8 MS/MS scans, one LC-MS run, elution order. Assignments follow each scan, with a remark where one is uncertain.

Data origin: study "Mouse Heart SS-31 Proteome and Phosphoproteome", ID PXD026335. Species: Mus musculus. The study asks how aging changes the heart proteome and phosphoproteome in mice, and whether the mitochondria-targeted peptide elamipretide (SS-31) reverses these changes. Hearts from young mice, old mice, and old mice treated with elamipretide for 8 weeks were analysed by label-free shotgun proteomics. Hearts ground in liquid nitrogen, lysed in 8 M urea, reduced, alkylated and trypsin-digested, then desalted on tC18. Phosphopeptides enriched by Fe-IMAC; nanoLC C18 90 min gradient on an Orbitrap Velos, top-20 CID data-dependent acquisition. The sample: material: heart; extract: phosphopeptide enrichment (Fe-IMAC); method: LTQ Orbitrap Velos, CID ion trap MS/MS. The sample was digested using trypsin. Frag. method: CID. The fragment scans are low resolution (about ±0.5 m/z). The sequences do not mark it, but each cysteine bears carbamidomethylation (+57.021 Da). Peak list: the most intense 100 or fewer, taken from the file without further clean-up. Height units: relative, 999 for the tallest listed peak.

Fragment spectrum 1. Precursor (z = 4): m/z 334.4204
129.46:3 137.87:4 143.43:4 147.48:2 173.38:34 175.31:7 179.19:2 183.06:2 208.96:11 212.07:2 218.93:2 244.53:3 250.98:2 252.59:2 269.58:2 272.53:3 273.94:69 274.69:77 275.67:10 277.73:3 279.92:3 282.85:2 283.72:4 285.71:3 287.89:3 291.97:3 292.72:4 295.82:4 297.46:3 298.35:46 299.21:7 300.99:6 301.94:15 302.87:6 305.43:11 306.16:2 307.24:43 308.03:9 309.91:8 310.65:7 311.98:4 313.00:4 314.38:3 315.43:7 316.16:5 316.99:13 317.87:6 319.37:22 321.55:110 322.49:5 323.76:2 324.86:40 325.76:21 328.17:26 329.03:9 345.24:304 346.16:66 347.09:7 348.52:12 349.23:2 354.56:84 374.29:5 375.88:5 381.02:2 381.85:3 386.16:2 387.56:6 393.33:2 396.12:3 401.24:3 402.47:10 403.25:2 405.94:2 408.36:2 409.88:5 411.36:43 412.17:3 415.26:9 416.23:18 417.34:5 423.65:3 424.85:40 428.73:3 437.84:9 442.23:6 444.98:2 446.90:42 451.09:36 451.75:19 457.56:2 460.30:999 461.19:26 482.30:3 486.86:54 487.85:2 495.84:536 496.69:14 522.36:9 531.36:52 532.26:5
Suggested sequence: KKS[Phospho]HTGEAAAVR 0.90 or KKSHT[Phospho]GEAAAVR 0.10
These differ only in where the modification sits.
Calculated mass: 1333.6504 Da
Intensity explained: 62%
Order not fixed by the main ion series: K1-E7, A10-R12
Labelled peaks under the best match:
345.24	y3
411.36	b8-98(2+)
424.85	b7(2+)
446.90	b9-98(2+)
460.30	b8(2+)
495.84	b9(2+)

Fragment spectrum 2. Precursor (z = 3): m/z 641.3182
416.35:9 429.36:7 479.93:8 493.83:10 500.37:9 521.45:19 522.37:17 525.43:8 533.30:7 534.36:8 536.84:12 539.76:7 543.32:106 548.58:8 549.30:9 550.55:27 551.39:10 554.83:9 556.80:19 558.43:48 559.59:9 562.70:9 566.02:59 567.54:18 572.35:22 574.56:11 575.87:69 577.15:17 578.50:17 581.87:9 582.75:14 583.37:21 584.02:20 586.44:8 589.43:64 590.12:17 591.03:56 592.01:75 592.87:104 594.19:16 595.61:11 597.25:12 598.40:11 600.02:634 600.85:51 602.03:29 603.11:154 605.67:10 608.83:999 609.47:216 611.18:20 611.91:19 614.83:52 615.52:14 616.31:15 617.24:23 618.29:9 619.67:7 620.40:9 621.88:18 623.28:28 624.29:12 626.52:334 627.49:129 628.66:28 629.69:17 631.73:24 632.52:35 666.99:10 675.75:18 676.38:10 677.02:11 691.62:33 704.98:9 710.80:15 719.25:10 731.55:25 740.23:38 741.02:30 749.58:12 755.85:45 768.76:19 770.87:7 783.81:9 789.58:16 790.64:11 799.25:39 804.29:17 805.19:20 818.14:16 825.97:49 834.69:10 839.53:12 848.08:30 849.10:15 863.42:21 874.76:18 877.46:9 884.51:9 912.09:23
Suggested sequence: VGASKEEREET[Phospho]PIQLR 0.99
Calculated mass: 1920.9306 Da
Intensity explained: 54%
Order not fixed by the main ion series: G2-A3, S4-E6, E7-E10, P12-R16
Labelled peaks:
558.43	b10(2+)
572.35	b6
600.02	b11-98(2+)
608.83	parent-98(3+)
609.47	y5-17
626.52	y5
627.49	y5 13C
848.08	y13(2+)
912.09	y15(2+)

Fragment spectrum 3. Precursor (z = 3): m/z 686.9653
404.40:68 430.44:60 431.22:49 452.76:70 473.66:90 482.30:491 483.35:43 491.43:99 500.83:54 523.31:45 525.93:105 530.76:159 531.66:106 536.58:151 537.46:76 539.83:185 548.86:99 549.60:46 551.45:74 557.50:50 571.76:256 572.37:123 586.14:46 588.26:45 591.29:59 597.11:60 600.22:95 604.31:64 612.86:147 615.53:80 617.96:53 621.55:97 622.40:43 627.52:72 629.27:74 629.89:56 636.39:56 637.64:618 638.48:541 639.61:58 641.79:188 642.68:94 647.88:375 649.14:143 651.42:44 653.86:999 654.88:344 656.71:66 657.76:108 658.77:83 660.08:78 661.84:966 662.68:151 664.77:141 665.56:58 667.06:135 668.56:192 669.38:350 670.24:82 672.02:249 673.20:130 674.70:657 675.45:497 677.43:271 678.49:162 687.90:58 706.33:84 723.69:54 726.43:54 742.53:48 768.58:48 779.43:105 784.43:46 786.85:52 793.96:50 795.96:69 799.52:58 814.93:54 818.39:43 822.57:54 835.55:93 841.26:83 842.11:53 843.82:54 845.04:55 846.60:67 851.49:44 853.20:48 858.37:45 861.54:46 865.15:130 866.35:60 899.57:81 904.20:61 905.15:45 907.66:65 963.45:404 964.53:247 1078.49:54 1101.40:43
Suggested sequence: NRS[Phospho]PNGESSSPDSGYLSPK 0.85 or another sequence or form 0.15
Calculated mass: 2057.8691 Da
Intensity explained: 17%
Order not fixed by the main ion series: N1-G6, P11-L16, S17-K19
Labelled peaks:
482.30	y9(2+)
525.93	y10(2+)
539.83	b10-18(2+)
548.86	b10(2+)
612.86	y12(2+)
649.14	b5 or y18(3+)
677.43	y13(2+)
706.33	b6
865.15	b16(2+)
899.57	b17-18(2+)
963.45	y9
964.53	y9 13C

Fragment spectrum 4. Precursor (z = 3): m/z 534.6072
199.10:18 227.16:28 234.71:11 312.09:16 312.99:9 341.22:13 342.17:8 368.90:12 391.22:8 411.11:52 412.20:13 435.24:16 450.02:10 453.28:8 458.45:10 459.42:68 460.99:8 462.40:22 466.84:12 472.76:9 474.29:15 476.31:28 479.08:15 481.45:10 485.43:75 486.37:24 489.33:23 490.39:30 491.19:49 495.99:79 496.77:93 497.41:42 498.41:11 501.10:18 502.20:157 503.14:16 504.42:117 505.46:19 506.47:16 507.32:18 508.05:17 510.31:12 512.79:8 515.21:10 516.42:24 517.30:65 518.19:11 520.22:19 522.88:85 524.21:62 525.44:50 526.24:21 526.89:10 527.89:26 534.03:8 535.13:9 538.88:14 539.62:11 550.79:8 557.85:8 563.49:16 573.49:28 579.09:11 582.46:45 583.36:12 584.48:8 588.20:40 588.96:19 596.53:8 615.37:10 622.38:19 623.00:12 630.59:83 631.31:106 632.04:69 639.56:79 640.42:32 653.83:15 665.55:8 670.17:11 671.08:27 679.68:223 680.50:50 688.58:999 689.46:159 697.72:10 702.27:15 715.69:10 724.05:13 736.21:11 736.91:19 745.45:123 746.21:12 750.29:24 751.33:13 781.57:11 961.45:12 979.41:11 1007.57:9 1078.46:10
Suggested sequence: LLNSS[Phospho]PEGTVLVHR 0.90 or LLNS[Phospho]SPEGTVLVHR 0.10
These differ only in where the modification sits.
Calculated mass: 1600.7974 Da
Intensity explained: 48%
Order not fixed by the main ion series: S4-S5, P6-T9, L11-R14
Labelled peaks under the best match:
227.16	b2
459.42	y12(3+)
490.39	b9(2+)
497.41	b5-98
498.41	b5-98 13C
502.20	parent-98(3+)
504.42	y9(2+)
524.21	y4
582.46	y11-98(2+)
631.31	y11(2+)
639.56	y12-98(2+)
679.68	y12-18(2+) or y12-17(2+)
688.58	y12(2+)

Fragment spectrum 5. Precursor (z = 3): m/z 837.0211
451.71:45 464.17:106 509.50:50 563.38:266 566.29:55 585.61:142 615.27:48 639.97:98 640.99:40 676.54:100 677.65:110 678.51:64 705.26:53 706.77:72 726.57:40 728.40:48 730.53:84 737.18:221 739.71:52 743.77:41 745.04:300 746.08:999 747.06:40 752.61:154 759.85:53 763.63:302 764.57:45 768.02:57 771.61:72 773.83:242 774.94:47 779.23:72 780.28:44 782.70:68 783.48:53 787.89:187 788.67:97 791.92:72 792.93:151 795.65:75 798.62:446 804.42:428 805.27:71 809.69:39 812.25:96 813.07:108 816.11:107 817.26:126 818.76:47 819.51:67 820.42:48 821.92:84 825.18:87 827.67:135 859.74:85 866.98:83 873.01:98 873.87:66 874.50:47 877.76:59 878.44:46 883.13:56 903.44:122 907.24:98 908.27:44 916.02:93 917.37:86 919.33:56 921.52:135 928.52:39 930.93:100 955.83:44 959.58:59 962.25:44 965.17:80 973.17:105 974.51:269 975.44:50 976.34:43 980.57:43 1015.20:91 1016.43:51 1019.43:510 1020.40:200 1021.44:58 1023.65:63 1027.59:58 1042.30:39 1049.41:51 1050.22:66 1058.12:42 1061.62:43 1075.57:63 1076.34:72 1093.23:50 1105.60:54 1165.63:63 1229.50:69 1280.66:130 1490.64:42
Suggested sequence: AS[Phospho]SSRSS[Phospho]PVPIDDDTASIVSSDR 0.25 or ASS[Phospho]SRSS[Phospho]PVPIDDDTASIVSSDR 0.20 or ASSS[Phospho]RSS[Phospho]PVPIDDDTASIVSSDR 0.15 or ASSSRS[Phospho]S[Phospho]PVPIDDDTASIVSSDR 0.10 or another sequence or form 0.30
These differ only in where the modification sits.
Labelled peaks under the best match:
464.17	y4
563.38	y5
566.29	b11-98(2+)
676.54	y6
730.53	b13(2+)
746.08	y14(2+)
763.63	y7
764.57	y7 13C
787.89	b14(2+)
795.65	y15(2+)
804.42	parent-98(3+)
825.18	b16-98(2+)
903.44	b8-17
917.37	b17(2+)
921.52	b9-98
1019.43	b9
1020.40	b9 13C
1023.65	b19(2+)
1061.62	b21-98(2+)
1165.63	y11
1229.50	b11
1280.66	y12

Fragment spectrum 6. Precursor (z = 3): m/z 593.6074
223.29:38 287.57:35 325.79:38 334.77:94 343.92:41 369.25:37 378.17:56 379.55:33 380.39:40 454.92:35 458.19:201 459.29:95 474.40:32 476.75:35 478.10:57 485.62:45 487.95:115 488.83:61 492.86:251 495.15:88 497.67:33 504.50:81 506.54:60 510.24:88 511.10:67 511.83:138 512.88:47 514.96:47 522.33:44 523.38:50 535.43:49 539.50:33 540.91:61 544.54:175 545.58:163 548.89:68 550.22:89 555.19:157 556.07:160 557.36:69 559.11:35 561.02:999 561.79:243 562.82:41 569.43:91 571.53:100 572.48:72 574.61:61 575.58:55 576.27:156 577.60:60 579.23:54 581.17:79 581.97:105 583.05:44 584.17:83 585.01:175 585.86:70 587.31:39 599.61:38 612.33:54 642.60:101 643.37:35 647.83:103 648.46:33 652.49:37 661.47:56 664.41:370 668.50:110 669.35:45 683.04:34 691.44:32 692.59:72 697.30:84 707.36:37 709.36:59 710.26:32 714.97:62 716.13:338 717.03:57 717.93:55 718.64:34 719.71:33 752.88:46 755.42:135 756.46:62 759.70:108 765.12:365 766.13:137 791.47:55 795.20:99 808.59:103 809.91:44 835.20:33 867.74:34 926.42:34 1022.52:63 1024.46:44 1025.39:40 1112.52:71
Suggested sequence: YSFS[Phospho]DDTKSPLSVPR 0.95
Calculated mass: 1777.7924 Da
Intensity explained: 40%
Order not fixed by the main ion series: F3-D5, T7-K8, S12-R15
Labelled peaks:
334.77	y6(2+)
458.19	y4
492.86	y9(2+)
510.24	y13(3+)
550.22	y10(2+)
556.07	b10-98(2+) or b9(2+)
561.02	parent-98(3+)
571.53	y5
612.33	b11-98(2+)
642.60	y12-98(2+)
668.50	y6
669.35	y6 13C
697.30	b6-98
716.13	y13-98(2+)
755.42	y7
756.46	y7 13C
759.70	y14-98(2+)
765.12	y13(2+)
795.20	b6
808.59	y14(2+)
926.42	b8-98
1024.46	b8

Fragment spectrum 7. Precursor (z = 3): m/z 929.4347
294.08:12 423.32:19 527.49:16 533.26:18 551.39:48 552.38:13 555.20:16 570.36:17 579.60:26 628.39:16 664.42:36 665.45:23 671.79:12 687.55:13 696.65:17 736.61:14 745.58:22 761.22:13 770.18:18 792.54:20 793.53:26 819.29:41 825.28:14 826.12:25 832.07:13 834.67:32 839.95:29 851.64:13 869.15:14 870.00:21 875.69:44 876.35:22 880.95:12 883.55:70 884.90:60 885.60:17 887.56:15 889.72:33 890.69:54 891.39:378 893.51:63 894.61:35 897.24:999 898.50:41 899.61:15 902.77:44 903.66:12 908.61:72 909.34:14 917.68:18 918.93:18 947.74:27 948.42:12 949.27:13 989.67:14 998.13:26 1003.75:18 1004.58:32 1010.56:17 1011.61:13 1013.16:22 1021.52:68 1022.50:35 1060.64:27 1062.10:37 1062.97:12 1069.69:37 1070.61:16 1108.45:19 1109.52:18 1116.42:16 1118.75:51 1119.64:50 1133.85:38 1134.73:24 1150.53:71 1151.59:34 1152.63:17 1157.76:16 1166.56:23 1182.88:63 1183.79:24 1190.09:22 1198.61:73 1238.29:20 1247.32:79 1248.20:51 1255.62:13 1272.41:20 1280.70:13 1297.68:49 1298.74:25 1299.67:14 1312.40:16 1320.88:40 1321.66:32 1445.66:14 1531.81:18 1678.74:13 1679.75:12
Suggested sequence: KRIEGGS[Phospho]SNVFSM[Oxidation]FEQTQIQEFK 0.60 or KRIEGGSS[Phospho]NVFSM[Oxidation]FEQTQIQEFK 0.40
These differ only in where the modification sits.
Labelled peaks under the best match:
551.39	y4
552.38	y4 13C
579.60	b11-98(2+)
664.42	y5
745.58	b13(2+)
792.54	y6
834.67	b15-98(2+)
839.95	y13(2+)
883.55	b15(2+)
893.51	y7
894.61	y7 13C
897.24	parent-98(3+)
898.50	b16-98(2+)
998.13	b17(2+)
1004.58	y8-17
1013.16	b18-98(2+)
1021.52	y8
1022.50	y8 13C
1062.10	b18(2+)
1069.69	b19-98(2+)
1118.75	b19(2+)
1133.85	b20-98(2+)
1150.53	y9
1151.59	y9 13C
1247.32	b21(2+)
1255.62	b11
1297.68	y10
1298.74	y10 13C

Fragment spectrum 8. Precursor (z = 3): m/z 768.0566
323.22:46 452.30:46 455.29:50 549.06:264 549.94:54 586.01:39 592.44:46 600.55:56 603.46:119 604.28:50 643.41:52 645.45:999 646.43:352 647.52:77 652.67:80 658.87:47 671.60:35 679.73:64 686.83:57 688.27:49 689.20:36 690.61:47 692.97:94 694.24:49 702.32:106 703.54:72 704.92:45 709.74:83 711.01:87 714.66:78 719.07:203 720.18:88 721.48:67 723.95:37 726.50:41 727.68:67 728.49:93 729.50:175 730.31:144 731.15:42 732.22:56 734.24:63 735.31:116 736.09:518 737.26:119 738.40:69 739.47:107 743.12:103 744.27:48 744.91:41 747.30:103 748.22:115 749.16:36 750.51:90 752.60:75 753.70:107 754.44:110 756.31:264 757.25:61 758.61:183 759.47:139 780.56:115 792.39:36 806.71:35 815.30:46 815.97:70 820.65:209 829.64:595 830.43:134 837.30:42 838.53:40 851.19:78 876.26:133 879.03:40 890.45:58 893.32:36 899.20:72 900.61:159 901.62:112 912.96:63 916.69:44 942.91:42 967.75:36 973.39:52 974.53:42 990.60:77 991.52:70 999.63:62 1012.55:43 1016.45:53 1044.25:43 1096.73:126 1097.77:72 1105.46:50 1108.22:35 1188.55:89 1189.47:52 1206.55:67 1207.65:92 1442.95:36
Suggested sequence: SKPSPQLS[Phospho]AETPVAALPEFPR 0.65 or SKPS[Phospho]PQLSAETPVAALPEFPR 0.25
These differ only in where the modification sits.
Labelled peaks under the best match:
549.06	y10(2+)
603.46	b12-98(2+)
645.45	y5
646.43	y5 13C
692.97	b13-18(2+)
702.32	b13(2+)
721.48	b7-17
723.95	b15-98(2+)
728.49	b14-18(2+)
739.47	y20(3+)
758.61	y6
780.56	b16-98(2+)
820.65	b16-18(2+)
829.64	y7 or b16(2+)
900.61	y8
901.62	y8 13C
999.63	y9
1044.25	y19(2+)
1096.73	y10
1097.77	y10 13C
1108.22	y20(2+)
1206.55	b11